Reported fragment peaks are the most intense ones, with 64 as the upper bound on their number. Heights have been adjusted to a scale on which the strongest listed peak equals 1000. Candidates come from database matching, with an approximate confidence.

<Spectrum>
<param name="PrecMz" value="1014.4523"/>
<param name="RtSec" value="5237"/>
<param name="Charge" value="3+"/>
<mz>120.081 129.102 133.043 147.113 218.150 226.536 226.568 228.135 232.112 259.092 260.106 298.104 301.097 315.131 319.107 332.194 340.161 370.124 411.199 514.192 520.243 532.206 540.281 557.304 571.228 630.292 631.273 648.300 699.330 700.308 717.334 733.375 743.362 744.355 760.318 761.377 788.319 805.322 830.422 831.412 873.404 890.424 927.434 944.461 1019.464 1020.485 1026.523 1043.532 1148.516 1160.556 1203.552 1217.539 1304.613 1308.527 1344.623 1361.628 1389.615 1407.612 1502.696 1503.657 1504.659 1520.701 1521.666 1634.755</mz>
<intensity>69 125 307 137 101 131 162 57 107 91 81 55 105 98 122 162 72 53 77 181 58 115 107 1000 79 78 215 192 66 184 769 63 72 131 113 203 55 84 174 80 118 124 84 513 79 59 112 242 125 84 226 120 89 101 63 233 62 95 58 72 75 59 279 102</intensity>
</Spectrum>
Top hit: QGESFVIEEEC[+57.0215]VLC[+57.0215]GTC[+57.0215]VNIC[+57.0215]PQNAK
How sure: 99%
Mods: carbamidomethylation on C11, carbamidomethylation on C14, carbamidomethylation on C17 and carbamidomethylation on C21 | Formula: C125H201N35O45S4 | Theoretical neutral mass: 3040.3399 Da | Share of listed intensity explained: 84% | Bond coverage: 20 of 25 | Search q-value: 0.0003 | Protein match: Iron only hydrogenase large subunit (Ferpe_0857, H9UBS8) | Position in protein: 46-71 | Observed mass: 3040.335 Da
Peak assignments:
y1: 147.113
y2: 218.150
y3: 332.194
y5: 557.304
y6: 717.334
y7: 830.422
y8: 944.461
y9: 1043.532
y10: 1203.552
y11: 1304.613
y12: 1361.628
y13: 1521.666
y14: 1634.755
b3: 315.131
b6: 648.300
b7: 761.377
b8: 890.424
b9: 1019.464
b10: 1148.516
b11: 1308.527
b12: 1407.612
b13: 1520.701
y1-H2O: 129.102
y5-NH3: 540.281
y6-NH3: 700.308
y8-NH3: 927.434
y12-NH3: 1344.623
y13-NH3: 1504.659
b3-NH3: 298.104
b5-NH3: 532.206
b6-H2O: 630.292
b6-NH3: 631.273
b7-H2O: 743.362
b7-NH3: 744.355
b8-NH3: 873.404
b12-H2O: 1389.615
b13-H2O: 1502.696
b13-NH3: 1503.657
internal-NI: 228.135
internal-C[+57.0215]V-CO: 232.112
internal-EE: 259.092
internal-C[+57.0215]V: 260.106
internal-C[+57.0215]GT-H2O: 301.097
internal-C[+57.0215]GT: 319.107
internal-PQN: 340.161
internal-PQNA: 411.199
immonium F: 120.081
immonium C(cam): 133.043

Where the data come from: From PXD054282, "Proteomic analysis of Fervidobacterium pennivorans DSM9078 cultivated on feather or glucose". Material from Fervidobacterium pennivorans DSM 9078 was analysed. Experimental condition: strain: DSM 9078; genome: CP003260. The protease used was trypsin. The spectra were recorded on Orbitrap Exploris 480.